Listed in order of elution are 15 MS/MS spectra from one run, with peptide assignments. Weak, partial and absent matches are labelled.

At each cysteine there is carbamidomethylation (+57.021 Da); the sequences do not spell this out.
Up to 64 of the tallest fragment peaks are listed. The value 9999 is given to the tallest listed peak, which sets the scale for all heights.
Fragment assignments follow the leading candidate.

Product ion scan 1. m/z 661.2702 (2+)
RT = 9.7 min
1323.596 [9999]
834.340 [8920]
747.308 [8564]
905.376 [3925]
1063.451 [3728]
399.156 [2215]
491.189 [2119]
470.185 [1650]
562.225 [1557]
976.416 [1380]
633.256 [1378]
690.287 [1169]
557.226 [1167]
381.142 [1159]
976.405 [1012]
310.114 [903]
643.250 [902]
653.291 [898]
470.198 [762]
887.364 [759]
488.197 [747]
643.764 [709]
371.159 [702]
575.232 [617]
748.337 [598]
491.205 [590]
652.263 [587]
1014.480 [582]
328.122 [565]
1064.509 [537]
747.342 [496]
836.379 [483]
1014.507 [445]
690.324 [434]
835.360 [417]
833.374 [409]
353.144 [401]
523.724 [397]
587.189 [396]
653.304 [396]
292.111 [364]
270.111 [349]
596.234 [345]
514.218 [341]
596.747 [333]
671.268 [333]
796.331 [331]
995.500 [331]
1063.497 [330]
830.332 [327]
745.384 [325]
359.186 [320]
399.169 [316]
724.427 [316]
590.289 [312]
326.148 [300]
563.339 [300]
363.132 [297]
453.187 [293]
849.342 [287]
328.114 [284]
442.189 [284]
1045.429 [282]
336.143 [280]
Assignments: {"b3-H2O": 328.114, "b4-H2O": 399.156, "y9^2": 453.187, "b5-H2O": 470.185, "b5": 488.197, "y3": 491.189, "b6-H2O": 557.226, "y4": 562.225, "b6": 575.232, "y12^2": 596.747, "y5": 633.256, "precursor-H2O^2": 652.263, "b8-H2O": 671.268, "y6": 690.287, "y7": 747.308, "y8": 834.340, "y9-H2O": 887.364, "y9": 905.376, "y10": 976.416, "y11-H2O": 1045.429, "y11": 1063.451}
First choice: EESAASGGAAY[Phospho]TK (99%)

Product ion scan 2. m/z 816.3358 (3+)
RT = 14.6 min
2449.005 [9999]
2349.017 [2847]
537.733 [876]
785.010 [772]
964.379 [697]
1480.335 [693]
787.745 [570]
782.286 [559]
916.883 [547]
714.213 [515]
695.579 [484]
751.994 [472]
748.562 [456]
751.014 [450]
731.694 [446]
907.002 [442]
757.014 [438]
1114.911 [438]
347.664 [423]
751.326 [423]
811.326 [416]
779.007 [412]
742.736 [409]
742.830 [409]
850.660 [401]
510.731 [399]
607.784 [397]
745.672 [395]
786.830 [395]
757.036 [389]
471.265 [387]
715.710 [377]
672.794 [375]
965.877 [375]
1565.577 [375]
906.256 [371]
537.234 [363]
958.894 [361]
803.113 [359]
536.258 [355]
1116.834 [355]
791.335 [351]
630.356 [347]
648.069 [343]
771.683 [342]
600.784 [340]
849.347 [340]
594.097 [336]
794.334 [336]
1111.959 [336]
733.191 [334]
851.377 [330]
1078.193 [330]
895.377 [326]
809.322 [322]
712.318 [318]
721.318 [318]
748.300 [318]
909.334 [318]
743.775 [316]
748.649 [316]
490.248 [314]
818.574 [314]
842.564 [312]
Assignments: {"y6": 630.356, "b12^2": 743.775, "y13^2": 748.300, "b6": 794.334, "b7": 895.377, "b15^2": 909.334, "b16-H3PO4^2": 916.883, "b16^2": 965.877}
First choice: RQRGS[Phospho]ETGS[Phospho]ETHESDLAPSDK (35%) / RQRGS[Phospho]ETGSET[Phospho]HESDLAPSDK (35%) / RQRGS[Phospho]ETGSETHES[Phospho]DLAPSDK (15%) / something else (15%)
The doubt is over which residue is modified.

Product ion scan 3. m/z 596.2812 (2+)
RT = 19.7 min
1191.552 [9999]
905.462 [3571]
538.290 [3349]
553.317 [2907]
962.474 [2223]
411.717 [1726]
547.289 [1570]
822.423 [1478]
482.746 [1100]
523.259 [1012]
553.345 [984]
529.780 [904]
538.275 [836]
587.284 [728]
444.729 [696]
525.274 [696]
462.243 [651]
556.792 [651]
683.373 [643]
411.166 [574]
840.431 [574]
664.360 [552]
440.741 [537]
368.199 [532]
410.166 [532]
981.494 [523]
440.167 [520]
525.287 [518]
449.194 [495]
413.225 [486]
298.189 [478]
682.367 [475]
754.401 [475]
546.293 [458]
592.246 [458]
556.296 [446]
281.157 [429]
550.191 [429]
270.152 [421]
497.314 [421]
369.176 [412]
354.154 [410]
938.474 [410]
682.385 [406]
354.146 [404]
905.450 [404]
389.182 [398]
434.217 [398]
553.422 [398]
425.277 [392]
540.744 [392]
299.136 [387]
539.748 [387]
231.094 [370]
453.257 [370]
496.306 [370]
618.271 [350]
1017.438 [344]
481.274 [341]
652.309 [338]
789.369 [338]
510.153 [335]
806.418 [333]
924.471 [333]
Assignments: {"y7-H2O^2": 368.199, "y8-H3PO4^2": 411.717, "y9-H3PO4^2": 462.243, "y4": 496.306, "y10^2": 539.748, "precursor-H3PO4^2": 547.289, "y5": 553.317, "precursor-H2O^2": 587.284, "y6-H2O": 664.360, "y6": 682.367, "y8-H3PO4": 822.423, "b10": 1017.438, "precursor": 1191.552}
First choice: LGTS[Phospho]AEGAHLR (90%) / LGT[Phospho]SAEGAHLR (5%)
The doubt is over which residue is modified.

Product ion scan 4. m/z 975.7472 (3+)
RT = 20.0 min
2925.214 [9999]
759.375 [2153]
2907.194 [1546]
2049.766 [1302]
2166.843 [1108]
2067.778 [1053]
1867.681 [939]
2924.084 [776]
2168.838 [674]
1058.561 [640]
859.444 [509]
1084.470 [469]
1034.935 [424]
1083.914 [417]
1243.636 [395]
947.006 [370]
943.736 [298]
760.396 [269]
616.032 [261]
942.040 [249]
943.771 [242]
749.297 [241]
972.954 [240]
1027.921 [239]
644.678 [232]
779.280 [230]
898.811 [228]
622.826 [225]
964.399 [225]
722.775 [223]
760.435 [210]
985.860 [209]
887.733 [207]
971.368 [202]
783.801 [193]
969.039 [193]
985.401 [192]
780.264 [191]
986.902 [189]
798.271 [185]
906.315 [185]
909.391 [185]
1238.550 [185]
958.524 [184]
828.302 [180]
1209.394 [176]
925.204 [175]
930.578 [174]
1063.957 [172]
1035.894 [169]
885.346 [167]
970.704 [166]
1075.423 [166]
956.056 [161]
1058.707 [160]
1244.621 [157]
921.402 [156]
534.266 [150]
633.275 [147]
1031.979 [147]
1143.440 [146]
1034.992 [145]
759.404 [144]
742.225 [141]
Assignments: {"y5": 534.266, "b15-H3PO4^2": 749.297, "y7": 759.375, "b15^2": 798.271, "b18-H3PO4^2": 885.346, "b17^2": 898.811, "b20-H3PO4^2": 985.401, "b21-H3PO4^2": 1034.935, "y10": 1058.561, "b21-NH3^2": 1075.423, "b21^2": 1083.914, "y12": 1243.636, "b18": 1867.681, "b20-H2O": 2049.766, "b20": 2067.778, "b21": 2166.843, "precursor": 2925.214}
First choice: S[Phospho]PS[Phospho]PGPNHTSNSSNASNATVVPQNSSAR (20%) / S[Phospho]PSPGPNHTSNSS[Phospho]NASNATVVPQNSSAR (15%) / S[Phospho]PSPGPNHTSNS[Phospho]SNASNATVVPQNSSAR (10%) / S[Phospho]PSPGPNHTS[Phospho]NSSNASNATVVPQNSSAR (10%) / something else (45%)
The doubt is over which residue is modified.

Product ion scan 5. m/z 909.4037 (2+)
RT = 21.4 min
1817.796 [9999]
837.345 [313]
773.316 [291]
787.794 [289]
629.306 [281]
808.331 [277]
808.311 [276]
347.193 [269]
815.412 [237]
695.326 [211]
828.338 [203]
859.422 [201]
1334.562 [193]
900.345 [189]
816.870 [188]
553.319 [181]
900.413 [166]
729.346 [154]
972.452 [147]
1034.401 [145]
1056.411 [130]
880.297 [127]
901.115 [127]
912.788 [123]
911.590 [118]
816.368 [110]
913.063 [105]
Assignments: {"y3": 347.193, "y13^2": 816.368, "y13^2 isotope": 816.870, "precursor-H2O^2": 900.413, "y8": 1034.401, "precursor": 1817.796}
First choice: ADLEAQRDVTY[Phospho]EEAK (35%) / ADLEAQRDVT[Phospho]YEEAK (20%) / something else (45%)
The doubt is over which residue is modified.

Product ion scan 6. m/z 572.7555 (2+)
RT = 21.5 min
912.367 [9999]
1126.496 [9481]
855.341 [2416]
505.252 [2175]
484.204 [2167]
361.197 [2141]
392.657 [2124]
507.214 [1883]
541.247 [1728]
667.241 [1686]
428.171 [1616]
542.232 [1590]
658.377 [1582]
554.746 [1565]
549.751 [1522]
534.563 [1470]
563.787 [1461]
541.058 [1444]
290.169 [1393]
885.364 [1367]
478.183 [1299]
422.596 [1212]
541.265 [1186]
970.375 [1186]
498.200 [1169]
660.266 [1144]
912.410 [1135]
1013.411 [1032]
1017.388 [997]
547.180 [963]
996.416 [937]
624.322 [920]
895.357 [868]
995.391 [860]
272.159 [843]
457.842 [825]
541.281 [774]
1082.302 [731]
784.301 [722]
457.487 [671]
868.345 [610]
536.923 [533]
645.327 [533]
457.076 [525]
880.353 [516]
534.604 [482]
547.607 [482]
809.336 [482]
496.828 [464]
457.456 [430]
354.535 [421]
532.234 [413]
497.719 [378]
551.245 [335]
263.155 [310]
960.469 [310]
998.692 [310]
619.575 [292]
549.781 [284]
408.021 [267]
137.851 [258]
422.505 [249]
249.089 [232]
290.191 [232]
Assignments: {"y3-H2O": 272.159, "y3": 290.169, "b6^2": 392.657, "b7^2": 428.171, "b9-H2O^2": 498.200, "b9^2": 507.214, "b5": 541.265, "b6": 784.301, "b7": 855.341, "b8": 912.367, "y9-H2O": 970.375, "b9-H2O": 995.391, "b9": 1013.411}
First choice: RPEGTY[Phospho]AGTL (99%)

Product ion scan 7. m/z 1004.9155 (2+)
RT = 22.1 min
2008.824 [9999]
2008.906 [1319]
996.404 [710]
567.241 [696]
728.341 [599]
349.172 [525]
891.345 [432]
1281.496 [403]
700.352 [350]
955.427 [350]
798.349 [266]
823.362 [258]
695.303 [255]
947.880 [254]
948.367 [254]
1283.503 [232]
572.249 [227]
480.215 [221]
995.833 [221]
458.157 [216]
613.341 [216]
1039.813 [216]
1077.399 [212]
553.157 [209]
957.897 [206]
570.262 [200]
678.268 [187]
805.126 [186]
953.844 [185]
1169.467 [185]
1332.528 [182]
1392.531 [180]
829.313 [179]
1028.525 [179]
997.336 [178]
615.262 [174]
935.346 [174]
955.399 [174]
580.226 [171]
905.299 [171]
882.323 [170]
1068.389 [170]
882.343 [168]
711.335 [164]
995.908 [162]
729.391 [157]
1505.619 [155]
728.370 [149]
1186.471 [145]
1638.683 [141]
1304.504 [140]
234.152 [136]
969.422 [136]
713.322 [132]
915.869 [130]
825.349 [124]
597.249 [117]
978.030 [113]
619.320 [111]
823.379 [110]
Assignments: {"y3": 349.172, "y4": 480.215, "y5": 567.241, "y6-NH3": 678.268, "y6": 695.303, "a6": 700.352, "b6": 728.341, "b7-NH3": 798.349, "y7": 823.362, "y14-H2O^2": 882.343, "y14^2": 891.345, "y15^2": 948.367, "precursor-H2O^2": 995.908, "precursor-NH3^2": 996.404, "b9": 1186.471, "y10": 1281.496, "y11-H2O": 1392.531, "y12-H2O": 1505.619, "precursor": 2008.824}
First choice: INEELESQY[Phospho]QQSMDSK (75%) / INEELES[Phospho]QYQQSMDSK (25%)
The doubt is over which residue is modified.

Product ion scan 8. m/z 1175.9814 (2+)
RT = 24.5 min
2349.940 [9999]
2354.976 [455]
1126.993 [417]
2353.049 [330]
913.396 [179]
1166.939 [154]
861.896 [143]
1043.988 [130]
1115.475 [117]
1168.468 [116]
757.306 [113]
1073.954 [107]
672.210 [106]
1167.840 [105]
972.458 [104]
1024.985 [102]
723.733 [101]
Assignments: {"b6": 757.306, "b10-H3PO4": 972.458, "precursor-H3PO4^2": 1126.993}
First choice: NHLS[Phospho]PQQGGATPQVPS[Phospho]PCCR (55%) / something else (45%)

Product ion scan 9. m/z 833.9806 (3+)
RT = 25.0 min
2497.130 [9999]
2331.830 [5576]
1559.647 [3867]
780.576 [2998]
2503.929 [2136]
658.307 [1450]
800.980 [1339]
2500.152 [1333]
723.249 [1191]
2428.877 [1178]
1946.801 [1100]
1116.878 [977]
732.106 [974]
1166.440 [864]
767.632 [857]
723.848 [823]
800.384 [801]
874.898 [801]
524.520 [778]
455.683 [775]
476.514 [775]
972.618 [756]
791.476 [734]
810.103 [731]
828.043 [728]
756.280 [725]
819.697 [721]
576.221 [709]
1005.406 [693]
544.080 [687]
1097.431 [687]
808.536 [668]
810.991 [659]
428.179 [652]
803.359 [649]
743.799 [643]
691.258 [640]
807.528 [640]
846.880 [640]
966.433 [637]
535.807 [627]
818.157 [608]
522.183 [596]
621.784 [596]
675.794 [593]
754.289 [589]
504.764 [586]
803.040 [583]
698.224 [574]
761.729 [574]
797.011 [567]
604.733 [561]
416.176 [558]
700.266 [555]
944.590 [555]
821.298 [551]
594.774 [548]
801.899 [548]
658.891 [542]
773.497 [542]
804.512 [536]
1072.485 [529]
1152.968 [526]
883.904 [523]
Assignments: {"y5": 821.298, "y18^2": 1166.440, "y18": 2331.830, "y19": 2428.877}
First choice: APPGDEEGFDYNEEERY[Phospho]DCK (50%) / APPGDEEGFDY[Phospho]NEEERYDCK (5%) / something else (45%)
The doubt is over which residue is modified.

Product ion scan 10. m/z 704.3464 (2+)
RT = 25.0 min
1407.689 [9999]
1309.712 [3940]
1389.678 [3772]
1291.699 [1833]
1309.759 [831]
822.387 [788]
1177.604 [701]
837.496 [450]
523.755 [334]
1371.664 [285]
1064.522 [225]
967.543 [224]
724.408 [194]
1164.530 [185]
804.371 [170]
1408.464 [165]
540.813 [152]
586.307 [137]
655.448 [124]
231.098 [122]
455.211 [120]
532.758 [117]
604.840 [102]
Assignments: {"b2": 231.098, "b4-H2O": 455.211, "y9-H2O^2": 523.755, "y9^2": 532.758, "b5": 586.307, "y7-H3PO4": 724.408, "y7-H2O": 804.371, "y7": 822.387, "y8-H3PO4": 837.496, "y9": 1064.522, "b10": 1164.530, "y10": 1177.604, "precursor": 1407.689}
First choice: ETIELS[Phospho]PTGRPK (80%) / ETIELSPT[Phospho]GRPK (10%)
The doubt is over which residue is modified.

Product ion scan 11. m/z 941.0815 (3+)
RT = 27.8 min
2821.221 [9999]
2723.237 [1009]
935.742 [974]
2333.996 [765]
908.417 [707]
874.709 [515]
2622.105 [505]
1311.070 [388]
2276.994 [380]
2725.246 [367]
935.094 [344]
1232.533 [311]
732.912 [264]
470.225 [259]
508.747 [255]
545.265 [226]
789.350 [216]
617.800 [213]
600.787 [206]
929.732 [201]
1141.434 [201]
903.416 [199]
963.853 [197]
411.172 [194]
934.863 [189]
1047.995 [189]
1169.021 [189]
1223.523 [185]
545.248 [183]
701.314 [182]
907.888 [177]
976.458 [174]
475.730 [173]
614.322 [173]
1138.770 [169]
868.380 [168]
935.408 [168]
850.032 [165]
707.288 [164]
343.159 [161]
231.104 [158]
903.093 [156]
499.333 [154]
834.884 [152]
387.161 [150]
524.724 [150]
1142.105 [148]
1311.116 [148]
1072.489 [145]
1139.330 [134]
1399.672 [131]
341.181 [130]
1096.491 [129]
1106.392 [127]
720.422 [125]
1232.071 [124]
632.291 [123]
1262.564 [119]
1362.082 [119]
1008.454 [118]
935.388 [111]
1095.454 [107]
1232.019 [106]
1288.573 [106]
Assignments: {"b4-H2O": 341.181, "b5-H2O": 470.225, "y9-H3PO4^2": 475.730, "y4": 499.333, "y9^2": 524.724, "b6": 545.265, "b7": 632.291, "b8-H2O": 701.314, "precursor-H3PO4^3": 908.417, "precursor-H2O^3": 935.094, "precursor-NH3^3": 935.408, "y18^2": 1008.454, "y20^2": 1095.454, "y23-NH3^2": 1223.523, "y23^2": 1232.019, "y25^2": 1311.070, "y21": 2276.994, "y22": 2333.996}
First choice: VTGTEGSSSTLVDYTSTSS[Phospho]TGGS[Phospho]PVRK (45%) / VTGTEGSSSTLVDYTSTSST[Phospho]GGS[Phospho]PVRK (20%) / VTGTEGSSSTLVDYTSTSS[Phospho]T[Phospho]GGSPVRK (5%) / something else (30%)
The doubt is over which residue is modified.

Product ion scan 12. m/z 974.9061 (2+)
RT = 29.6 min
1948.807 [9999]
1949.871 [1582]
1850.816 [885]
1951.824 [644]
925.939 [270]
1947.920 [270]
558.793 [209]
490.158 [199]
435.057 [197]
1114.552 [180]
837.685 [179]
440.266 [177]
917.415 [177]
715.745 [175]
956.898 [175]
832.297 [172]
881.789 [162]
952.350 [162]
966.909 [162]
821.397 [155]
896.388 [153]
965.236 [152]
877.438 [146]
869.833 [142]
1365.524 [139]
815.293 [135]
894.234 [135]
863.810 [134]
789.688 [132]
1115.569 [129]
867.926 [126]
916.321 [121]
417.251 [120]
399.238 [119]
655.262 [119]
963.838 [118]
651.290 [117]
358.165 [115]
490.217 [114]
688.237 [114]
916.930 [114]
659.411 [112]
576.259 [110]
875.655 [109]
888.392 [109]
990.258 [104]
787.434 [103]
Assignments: {"y3-H2O": 399.238, "y3": 417.251, "y6": 787.434, "precursor": 1948.807}
First choice: RSVSGS[Phospho]PES[Phospho]DELQELR (25%) / RS[Phospho]VSGSPES[Phospho]DELQELR (10%) / RSVS[Phospho]GSPES[Phospho]DELQELR (10%) / RS[Phospho]VSGS[Phospho]PESDELQELR (5%) / something else (50%)
The doubt is over which residue is modified.

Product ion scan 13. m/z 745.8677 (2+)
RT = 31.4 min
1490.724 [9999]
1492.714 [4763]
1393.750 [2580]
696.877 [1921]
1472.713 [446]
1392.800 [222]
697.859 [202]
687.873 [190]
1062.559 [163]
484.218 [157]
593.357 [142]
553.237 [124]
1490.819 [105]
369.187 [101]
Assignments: {"b3": 369.187, "b4": 484.218, "precursor-H3PO4^2": 696.877, "b10-H3PO4": 1062.559, "precursor": 1490.724}
First choice: RPDDVPLSLS[Phospho]PSK (50%) / RPDDVPLS[Phospho]LSPSK (25%) / RPDDVPLSLSPS[Phospho]K (10%)
The doubt is over which residue is modified.

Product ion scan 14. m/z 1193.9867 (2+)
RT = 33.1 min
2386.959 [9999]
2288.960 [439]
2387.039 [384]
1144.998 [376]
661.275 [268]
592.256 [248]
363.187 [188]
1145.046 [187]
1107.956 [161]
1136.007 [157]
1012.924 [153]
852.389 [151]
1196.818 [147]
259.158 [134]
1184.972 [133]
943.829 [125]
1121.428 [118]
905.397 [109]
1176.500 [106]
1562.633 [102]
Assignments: {"y3": 363.187, "b7": 592.256, "b8-H3PO4": 661.275, "y7": 852.389, "y18^2": 1012.924, "precursor-H3PO4^2": 1144.998, "precursor-H2O^2": 1184.972, "precursor": 2386.959}
First choice: SSTSGATS[Phospho]FGSNEEISECLSEK (30%) / SSTSGATSFGS[Phospho]NEEISECLSEK (25%) / SSTSGATSFGSNEEIS[Phospho]ECLSEK (5%) / something else (40%)
The doubt is over which residue is modified.

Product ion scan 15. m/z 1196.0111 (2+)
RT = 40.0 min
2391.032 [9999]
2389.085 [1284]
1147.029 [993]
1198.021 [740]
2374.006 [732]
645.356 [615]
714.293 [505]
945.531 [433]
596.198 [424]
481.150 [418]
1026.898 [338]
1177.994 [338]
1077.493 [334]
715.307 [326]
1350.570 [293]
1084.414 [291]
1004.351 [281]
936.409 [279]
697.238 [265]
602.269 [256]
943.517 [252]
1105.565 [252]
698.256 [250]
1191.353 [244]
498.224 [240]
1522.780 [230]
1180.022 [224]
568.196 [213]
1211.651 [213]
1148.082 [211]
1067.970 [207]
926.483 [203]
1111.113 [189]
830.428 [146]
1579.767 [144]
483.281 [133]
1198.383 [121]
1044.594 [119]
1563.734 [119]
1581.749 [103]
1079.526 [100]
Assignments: {"b5-H3PO4": 498.224, "a5": 568.196, "b5": 596.198, "y5": 645.356, "b6": 697.238, "b7-H3PO4": 714.293, "y7": 830.428, "y8-NH3": 926.483, "y8": 943.517, "precursor-H3PO4^2": 1147.029, "y14": 1579.767, "precursor": 2391.032}
First choice: S[Phospho]AEDLTDGSYDDVLNAEQLQK (85%) / something else (15%)

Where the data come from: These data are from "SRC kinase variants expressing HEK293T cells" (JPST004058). Sample from Homo sapiens. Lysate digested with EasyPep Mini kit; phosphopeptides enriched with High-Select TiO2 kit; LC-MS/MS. The sample: strain: HEK293T; material: cell lysate; extract: TiO2 phosphopeptide enrichment. The proteins had been digested by trypsin.